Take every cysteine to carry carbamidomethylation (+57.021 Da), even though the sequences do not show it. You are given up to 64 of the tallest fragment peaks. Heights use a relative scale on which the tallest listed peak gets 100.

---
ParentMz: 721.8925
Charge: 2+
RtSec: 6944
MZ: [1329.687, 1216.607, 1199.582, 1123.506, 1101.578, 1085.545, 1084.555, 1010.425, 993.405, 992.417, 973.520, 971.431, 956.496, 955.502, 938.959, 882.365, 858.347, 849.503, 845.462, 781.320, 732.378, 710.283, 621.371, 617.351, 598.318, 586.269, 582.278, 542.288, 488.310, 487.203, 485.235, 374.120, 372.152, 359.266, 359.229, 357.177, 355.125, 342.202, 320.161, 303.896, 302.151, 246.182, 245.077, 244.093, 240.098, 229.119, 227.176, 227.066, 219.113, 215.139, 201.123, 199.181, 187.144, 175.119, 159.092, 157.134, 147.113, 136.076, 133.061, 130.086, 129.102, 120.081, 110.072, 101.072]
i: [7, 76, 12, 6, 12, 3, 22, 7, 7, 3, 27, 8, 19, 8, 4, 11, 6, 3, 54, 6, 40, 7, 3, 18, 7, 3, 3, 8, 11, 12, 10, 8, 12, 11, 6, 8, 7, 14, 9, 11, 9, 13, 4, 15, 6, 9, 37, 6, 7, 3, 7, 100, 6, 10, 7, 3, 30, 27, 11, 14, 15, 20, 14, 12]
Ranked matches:
1) LLDQQLDQ[+0.9840]ELVK: firm, 99%
Mods: deamidation on Q8
Elemental formula: C63H107N15O23
Matched intensity: 73%
Bond coverage: 11 of 11
Protein: Involucrin (IVL, P07476)
Organism: Homo sapiens
Observed mass: 1441.770 Da
Stretches of unproven order: none
Assigned peaks:
y1+	147.113
y2+	246.182
y3+	359.266
y4+	488.310
y5+	617.351
y6+	732.378
y7+	845.462
y8+	973.520
y9+	1101.578
y10+	1216.607
y11+	1329.687
b2+	227.176
b3+	342.202
b5+	598.318
y1-H2O+	129.102
y1-NH3+	130.086
y8-H2O+	955.502
y8-NH3+	956.496
y9-NH3+	1084.555
y9-H2O++	542.288
y10-NH3+	1199.582
a2+	199.181
int LD-CO	201.123
int LD	229.119
int DQ	244.093
int DQ[+0.9840]	245.077
int LDQ	357.177
int DQQ	372.152
int DQ[+0.9840]E	374.120
int LDQQ	485.235
int LDQ[+0.9840]E	487.203
imm(Q)	101.072

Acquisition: The sample analysed here came from Homo sapiens. Experimental condition: material: stimulated saliva; extract: LysC and trypsin digest; method: nano-LC C18 reversed phase, Q Exactive HF, top12 DDA HCD. Protease for the digest: trypsin. Fragmentation used: HCD.